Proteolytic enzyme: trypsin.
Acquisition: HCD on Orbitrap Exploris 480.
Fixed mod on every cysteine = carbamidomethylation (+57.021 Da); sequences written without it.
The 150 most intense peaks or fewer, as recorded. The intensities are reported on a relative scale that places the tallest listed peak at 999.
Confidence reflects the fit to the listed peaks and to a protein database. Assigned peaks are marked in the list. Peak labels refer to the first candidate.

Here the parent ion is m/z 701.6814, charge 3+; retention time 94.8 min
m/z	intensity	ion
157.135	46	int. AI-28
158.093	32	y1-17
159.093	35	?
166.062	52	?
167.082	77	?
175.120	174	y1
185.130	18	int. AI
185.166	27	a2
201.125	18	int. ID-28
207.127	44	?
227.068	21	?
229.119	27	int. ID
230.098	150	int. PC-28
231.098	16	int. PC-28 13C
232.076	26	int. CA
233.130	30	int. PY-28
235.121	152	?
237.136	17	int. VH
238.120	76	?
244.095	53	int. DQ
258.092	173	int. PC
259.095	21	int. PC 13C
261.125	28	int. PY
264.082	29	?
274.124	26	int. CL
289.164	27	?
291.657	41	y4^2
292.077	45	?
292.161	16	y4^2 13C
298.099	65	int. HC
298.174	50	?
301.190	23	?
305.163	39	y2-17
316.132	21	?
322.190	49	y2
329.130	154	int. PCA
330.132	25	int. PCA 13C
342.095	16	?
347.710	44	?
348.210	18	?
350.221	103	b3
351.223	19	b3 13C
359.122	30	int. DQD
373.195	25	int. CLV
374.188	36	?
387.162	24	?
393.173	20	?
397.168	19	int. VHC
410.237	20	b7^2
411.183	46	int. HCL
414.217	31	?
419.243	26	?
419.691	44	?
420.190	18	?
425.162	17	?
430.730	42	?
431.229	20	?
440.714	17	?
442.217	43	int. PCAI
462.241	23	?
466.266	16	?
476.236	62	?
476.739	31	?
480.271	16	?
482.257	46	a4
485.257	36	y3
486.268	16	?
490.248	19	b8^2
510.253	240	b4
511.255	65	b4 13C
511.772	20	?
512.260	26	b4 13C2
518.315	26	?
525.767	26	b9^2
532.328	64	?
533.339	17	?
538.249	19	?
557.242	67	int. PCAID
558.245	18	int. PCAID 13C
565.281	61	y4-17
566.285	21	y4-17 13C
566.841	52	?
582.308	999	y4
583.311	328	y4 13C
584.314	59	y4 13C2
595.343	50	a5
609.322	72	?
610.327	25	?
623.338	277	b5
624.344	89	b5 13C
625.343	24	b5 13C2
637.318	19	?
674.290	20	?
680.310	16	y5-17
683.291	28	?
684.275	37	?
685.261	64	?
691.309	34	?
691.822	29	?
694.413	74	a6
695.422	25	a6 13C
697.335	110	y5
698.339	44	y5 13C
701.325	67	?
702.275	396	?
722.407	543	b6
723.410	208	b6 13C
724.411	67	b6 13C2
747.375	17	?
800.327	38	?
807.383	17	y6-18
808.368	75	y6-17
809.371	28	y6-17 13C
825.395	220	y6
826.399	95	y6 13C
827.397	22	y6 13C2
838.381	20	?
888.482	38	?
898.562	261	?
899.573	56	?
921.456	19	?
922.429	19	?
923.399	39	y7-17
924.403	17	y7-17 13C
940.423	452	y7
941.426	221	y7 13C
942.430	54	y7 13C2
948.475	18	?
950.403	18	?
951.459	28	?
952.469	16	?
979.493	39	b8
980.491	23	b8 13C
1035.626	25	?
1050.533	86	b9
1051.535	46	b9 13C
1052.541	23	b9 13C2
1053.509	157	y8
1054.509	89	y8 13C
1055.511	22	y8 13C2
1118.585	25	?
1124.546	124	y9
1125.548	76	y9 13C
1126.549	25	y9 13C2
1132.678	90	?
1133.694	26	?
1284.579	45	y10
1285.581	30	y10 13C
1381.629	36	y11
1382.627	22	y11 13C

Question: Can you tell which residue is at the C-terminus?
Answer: The residue is arginine (R).

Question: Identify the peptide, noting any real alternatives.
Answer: IVHCLVPCAIDQDPYFR [99%]

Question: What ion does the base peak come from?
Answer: The peak at m/z 582.308 comes from y4, that is, the last 4 residues (PYFR), charge 1+.

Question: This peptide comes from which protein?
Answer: Tryptophan--tRNA ligase, cytoplasmic (A0A8R1WEP8), residues 234 to 250.

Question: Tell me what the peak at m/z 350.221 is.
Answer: At m/z 350.221 the ion is b3, which denotes the first 3 residues (IVH), charge 1+.

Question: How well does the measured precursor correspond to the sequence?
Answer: Calc. m/z 701.6765, error +6.9 ppm.